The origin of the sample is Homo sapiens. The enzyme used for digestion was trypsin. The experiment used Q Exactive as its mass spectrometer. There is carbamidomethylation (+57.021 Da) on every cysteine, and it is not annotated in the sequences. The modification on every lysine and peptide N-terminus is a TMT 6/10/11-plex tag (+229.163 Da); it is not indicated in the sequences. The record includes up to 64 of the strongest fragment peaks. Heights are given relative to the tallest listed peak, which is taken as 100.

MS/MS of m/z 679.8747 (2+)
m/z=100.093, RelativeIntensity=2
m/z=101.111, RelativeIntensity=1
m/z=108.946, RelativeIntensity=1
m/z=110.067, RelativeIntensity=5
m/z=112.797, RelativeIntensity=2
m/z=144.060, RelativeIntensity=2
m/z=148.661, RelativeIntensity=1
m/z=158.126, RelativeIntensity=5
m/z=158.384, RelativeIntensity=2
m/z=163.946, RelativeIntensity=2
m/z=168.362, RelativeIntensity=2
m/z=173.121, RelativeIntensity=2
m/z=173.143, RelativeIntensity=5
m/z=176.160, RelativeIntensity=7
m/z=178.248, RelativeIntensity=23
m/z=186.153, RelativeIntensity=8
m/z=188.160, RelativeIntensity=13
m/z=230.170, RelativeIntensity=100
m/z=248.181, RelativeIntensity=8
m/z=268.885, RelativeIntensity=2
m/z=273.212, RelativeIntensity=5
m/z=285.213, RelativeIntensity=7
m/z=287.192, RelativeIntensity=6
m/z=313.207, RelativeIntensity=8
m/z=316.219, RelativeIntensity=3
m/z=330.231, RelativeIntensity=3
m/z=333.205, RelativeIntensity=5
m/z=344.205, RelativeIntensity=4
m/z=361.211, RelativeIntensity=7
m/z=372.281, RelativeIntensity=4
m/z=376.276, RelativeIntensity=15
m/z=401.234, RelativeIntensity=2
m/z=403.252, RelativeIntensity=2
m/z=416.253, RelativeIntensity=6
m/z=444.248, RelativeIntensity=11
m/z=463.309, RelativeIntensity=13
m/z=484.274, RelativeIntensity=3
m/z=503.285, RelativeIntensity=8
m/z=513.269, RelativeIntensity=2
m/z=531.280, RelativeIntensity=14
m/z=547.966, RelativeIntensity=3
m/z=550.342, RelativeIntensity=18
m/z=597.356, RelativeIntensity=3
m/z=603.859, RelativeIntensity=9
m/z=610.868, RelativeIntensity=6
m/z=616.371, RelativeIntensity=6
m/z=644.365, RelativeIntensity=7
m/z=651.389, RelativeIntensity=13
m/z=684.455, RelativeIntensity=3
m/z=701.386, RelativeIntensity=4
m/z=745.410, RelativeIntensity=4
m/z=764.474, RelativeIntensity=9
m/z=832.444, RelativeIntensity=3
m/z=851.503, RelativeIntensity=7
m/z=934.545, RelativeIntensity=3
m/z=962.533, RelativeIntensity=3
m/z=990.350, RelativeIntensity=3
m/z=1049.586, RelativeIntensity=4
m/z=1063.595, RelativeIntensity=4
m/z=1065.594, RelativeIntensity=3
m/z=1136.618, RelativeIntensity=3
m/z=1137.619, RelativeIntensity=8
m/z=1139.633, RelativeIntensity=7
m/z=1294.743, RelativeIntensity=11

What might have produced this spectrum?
{"MM[+15.9949]SLTSSK": "95%"}

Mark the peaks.
230.170 -> intact tag; 361.211 -> b1; 376.276 -> y1; 444.248 -> b2-CH4SO; 463.309 -> y2; 531.280 -> b3-CH4SO; 550.342 -> y3; 644.365 -> b4-CH4SO; 651.389 -> y4; 745.410 -> b5-CH4SO; 764.474 -> y5; 832.444 -> b6-CH4SO; 851.503 -> y6; 934.545 -> y7-CH4SO